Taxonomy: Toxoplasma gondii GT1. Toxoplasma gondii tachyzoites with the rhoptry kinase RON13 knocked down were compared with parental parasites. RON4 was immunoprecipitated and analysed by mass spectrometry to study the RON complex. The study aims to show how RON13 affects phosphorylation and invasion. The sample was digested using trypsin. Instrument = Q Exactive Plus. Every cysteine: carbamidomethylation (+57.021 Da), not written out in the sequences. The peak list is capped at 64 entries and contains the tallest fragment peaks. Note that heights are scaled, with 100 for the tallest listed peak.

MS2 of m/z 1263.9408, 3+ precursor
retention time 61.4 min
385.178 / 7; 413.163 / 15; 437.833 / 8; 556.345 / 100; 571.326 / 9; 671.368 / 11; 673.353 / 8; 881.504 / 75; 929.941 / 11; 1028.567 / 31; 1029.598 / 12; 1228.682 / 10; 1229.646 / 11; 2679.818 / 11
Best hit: ALEQLNYLGALDDEGELSPEGESMAEFPLDPQLAK, about even
Explained peaks:
mz,ion
556.345,y5+
671.368,y6+
881.504,y8+
1028.567,y9+
929.941,y17++
413.163,internal PEGE